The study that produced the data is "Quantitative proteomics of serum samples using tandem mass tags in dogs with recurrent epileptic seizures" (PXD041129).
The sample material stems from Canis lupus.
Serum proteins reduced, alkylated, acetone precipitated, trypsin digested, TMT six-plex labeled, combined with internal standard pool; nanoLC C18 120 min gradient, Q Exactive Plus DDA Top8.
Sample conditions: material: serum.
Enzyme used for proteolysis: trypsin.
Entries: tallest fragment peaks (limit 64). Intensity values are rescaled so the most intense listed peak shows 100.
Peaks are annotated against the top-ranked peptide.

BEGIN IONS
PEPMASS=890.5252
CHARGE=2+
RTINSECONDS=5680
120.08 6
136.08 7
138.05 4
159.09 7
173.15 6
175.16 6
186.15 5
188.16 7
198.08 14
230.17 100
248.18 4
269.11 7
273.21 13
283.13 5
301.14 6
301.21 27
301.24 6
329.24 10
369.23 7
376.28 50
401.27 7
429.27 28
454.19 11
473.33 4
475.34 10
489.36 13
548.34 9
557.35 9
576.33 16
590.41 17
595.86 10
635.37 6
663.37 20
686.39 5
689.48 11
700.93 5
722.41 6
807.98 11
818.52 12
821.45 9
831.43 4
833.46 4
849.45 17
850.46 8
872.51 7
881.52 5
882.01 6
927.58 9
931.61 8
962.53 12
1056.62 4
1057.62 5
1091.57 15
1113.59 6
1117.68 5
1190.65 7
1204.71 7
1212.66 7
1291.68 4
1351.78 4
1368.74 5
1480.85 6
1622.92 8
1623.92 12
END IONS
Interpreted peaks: 376.28 (y1), 489.36 (y2), 590.41 (y3), 689.48 (y4), 818.52 (y5), 931.61 (y6), 1117.68 (y7), 1204.71 (y8), 1351.78 (y9), 301.21 (b1), 429.27 (b2), 576.33 (b3), 663.37 (b4), 849.45 (b5), 962.53 (b6), 1091.57 (b7), 1190.65 (b8), 1291.68 (b9), 831.43 (b5-H2O), 273.21 (a1), 401.27 (a2), 548.34 (a3), 635.37 (a4), 821.45 (a5), 881.52 (prec-H2O²⁺), 882.01 (prec-NH3²⁺), 120.08 (immonium F), 159.09 (immonium W), 230.17 (tag ion)
Top hit: (tmt)-AQFSWIEVTLK(tmt) (confident, 99%)
Chemical formula: C79[13C]8H136N16[15N]2O21 | Monoisotopic mass: 1779.0337 Da | Matched intensity: 65% | Bonds covered: 10 of 10 | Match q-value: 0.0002
Probable co-eluting peptide: (tmt)-VLDEFK(tmt)PLVDEPQNLVK(tmt) (3+, m/z 890.86): 475.34 (y2), 557.35 (b3), 686.39 (b4), 833.46 (b5), 927.58 (y6), 1056.62 (y7), 1480.85 (y11)